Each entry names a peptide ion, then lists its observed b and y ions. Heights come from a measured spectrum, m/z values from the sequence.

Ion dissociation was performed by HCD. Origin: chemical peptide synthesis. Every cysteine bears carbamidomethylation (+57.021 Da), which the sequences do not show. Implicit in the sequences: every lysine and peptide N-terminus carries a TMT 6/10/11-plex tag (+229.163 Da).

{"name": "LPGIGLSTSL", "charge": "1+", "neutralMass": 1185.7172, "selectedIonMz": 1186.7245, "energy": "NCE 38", "x": [219.134, 320.182, 343.254, 407.214, 440.307, 497.328, 577.319, 610.413, 667.434, 780.518, 844.477, 867.550, 968.598], "rel": [5, 1, 100, 1, 6, 36, 2, 15, 19, 7, 14, 4, 2], "assignment": ["y2", "y3", "b1", "y4", "b2", "b3", "y6", "b4", "b5", "b6", "y9", "b7", "b8"]}

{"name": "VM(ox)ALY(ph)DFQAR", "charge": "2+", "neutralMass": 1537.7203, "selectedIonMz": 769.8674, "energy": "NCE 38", "x": [175.119, 246.156, 329.239, 374.215, 476.274, 521.283, 547.311, 636.310, 660.395, 879.340, 992.424, 1018.452, 1063.461, 1364.616], "rel": [53, 26, 66, 12, 10, 100, 9, 6, 10, 6, 6, 10, 14, 2], "assignment": ["y1", "y2", "b1", "y3", "b2", "y4", "b3", "y5", "b4", "y6", "y7", "b6", "y8", "b9"]}

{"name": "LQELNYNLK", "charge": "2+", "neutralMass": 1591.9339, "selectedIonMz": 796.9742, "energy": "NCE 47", "x": [343.254, 376.276, 471.313, 489.360, 600.355, 603.403, 713.440, 766.466, 827.482, 880.509, 990.546, 1104.589], "rel": [100, 48, 64, 15, 63, 11, 15, 4, 19, 2, 2, 2], "assignment": ["b1", "y1", "b2", "y2", "b3", "y3", "b4", "y4", "b5", "y5", "b6", "b7"]}

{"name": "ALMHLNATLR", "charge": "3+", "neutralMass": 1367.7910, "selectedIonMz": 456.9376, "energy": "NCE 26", "x": [175.119, 288.203, 301.207, 341.699, 344.211, 389.251, 398.241, 412.741, 414.291, 455.263, 460.288, 490.781, 541.305, 545.332, 574.331, 682.391, 687.415, 824.474], "rel": [8, 2, 2, 75, 3, 6, 12, 10, 20, 20, 22, 7, 2, 100, 90, 28, 64, 6], "assignment": ["y1", "y2", "b1", "b4(2+)", "y6(2+)", "y3", "b5(2+)", "y7(2+)", "b2", "b6(2+)", "y4", "b7(2+)", "b8(2+)", "b3", "y5", "b4", "y6", "y7"]}

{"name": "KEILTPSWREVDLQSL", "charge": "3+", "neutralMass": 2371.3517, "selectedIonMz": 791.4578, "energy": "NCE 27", "x": [132.102, 219.134, 347.193, 358.739, 415.281, 471.823, 522.347, 665.344, 957.048, 1013.591, 1043.687, 1077.620, 1329.680], "rel": [10, 50, 10, 30, 40, 50, 100, 10, 30, 30, 10, 50, 30], "assignment": ["y1", "y2", "y3", "b2(2+)", "b3(2+)", "b4(2+)", "b5(2+)", "y11(2+)", "b12(2+)", "b13(2+)", "b5", "b14(2+)", "y11"]}

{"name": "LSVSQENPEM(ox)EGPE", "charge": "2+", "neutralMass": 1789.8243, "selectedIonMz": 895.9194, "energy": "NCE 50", "x": [148.060, 245.113, 302.135, 343.254, 430.286, 529.355, 616.387, 744.445, 873.488, 987.531], "rel": [9, 83, 6, 61, 100, 39, 33, 20, 14, 5], "assignment": ["y1", "y2", "y3", "b1", "b2", "b3", "b4", "b5", "b6", "b7"]}

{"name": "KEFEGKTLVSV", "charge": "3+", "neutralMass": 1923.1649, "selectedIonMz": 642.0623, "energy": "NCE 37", "x": [118.086, 205.118, 294.218, 304.187, 358.739, 432.273, 496.794, 525.305, 587.428, 703.934, 716.471, 754.458, 811.000, 860.534, 863.539, 904.050, 932.598, 992.582, 1061.640, 1208.709, 1337.751], "rel": [14, 67, 24, 5, 100, 33, 76, 10, 10, 24, 10, 33, 62, 29, 10, 10, 29, 10, 14, 10, 10], "assignment": ["y1", "y2", "b1(2+)", "y3", "b2(2+)", "b3(2+)", "b4(2+)", "b5(2+)", "b1", "b6(2+)", "b2", "b7(2+)", "b8(2+)", "b9(2+)", "b3", "b10(2+)", "y7", "b4", "y8", "y9", "y10"]}

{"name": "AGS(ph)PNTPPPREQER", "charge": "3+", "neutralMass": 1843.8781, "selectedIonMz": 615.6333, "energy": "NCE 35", "x": [175.119, 301.207, 304.162, 358.229, 407.712, 432.220, 456.238, 504.765, 525.227, 555.289, 561.263, 612.310, 660.836, 707.340, 736.323, 814.417, 835.891, 911.469, 1008.522], "rel": [28, 6, 2, 6, 2, 8, 4, 69, 3, 9, 2, 2, 100, 1, 5, 2, 3, 2, 3], "assignment": ["y1", "b1", "y2", "b2", "y6(2+)", "y3", "y7(2+)", "y8(2+)", "b3", "y9(2+)", "y4", "y10(2+)", "y11(2+)", "b11(2+)", "b5", "y6", "b13(2+)", "y7", "y8"]}

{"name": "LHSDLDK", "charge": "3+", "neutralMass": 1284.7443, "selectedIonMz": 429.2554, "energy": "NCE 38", "x": [240.660, 284.176, 341.690, 343.254, 376.276, 398.232, 455.745, 480.313, 491.303, 567.345, 604.387, 682.372, 719.414, 806.446], "rel": [70, 24, 100, 83, 83, 2, 3, 29, 72, 3, 23, 16, 9, 5], "assignment": ["b2(2+)", "b3(2+)", "b4(2+)", "b1", "y1", "b5(2+)", "b6(2+)", "b2", "y2", "b3", "y3", "b4", "y4", "y5"]}

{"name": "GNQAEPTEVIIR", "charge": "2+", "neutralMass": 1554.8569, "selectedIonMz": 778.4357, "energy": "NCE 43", "x": [175.119, 287.192, 288.203, 401.235, 401.287, 500.355, 529.293, 600.330, 629.398, 729.373, 826.426, 827.499, 927.473, 956.541, 1027.578, 1056.516, 1155.584, 1269.680, 1381.752], "rel": [80, 21, 12, 27, 9, 32, 56, 44, 4, 100, 3, 47, 7, 5, 6, 21, 8, 3, 3], "assignment": ["y1", "b1", "y2", "b2", "y3", "y4", "b3", "b4", "y5", "b5", "b6", "y7", "b7", "y8", "y9", "b8", "b9", "y11", "b11"]}